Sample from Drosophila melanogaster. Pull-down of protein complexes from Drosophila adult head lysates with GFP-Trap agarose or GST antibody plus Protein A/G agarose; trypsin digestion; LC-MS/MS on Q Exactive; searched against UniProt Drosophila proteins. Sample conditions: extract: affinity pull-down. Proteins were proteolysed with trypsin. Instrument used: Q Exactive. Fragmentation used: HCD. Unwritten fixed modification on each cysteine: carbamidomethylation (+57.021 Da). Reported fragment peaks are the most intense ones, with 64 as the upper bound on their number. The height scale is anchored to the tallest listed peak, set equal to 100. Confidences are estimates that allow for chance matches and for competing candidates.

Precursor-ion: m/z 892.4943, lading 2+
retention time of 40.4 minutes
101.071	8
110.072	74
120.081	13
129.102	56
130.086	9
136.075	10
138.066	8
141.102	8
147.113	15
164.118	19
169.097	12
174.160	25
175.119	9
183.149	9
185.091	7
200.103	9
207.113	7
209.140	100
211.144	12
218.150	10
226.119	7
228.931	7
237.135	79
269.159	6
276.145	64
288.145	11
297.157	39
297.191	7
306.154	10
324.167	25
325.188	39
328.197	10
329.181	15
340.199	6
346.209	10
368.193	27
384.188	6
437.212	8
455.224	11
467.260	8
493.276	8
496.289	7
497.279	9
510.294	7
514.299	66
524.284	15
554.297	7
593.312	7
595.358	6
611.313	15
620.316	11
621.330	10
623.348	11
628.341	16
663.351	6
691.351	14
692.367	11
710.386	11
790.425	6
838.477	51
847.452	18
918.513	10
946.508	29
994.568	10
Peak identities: y1 +K at 147.113, y2 +A at 218.150, y3 +Q at 346.209, y5 +PA at 514.299, y6 +N at 628.341, y8 +PL at 838.477, y10 +GV at 994.568, b2 +HV at 237.135, b3 +S at 324.167, b7 at 620.316, b8 +A at 691.351, b9 +V at 790.425, b11 +GV at 946.508, y1-H2O at 129.102, y1-NH3 at 130.086, y3-H2O at 328.197, y3-NH3 at 329.181, y6-NH3 at 611.313, b3-H2O at 306.154, a2 at 209.140, a11 at 918.513, int(PA-CO) at 141.102, int(PA) at 169.097, int(PL-CO) at 183.149, int(SP) at 185.091, int(AQ) at 200.103, int(PL) at 211.144, int(PAG) at 226.119, int(PAQ) at 297.157, int(PLN) at 325.188, int(PAQA) at 368.193, int(PAGAAV) at 467.260, int(PLNPA) at 493.276, imm Q at 101.071, imm H at 110.072
Leading candidate: HVSPAGAAVGVPLNPAQAK
Est. probability: 99%
Also possible: -
Mods: none
Theoretical neutral mass: 1782.9741 Da
Error: -0.0 ppm
Matched intensity: 71%
Bonds covered: 11 of 18
Order taken from the database: H1-V2, P4-A7, G10-V11, P12-L13, P15-A16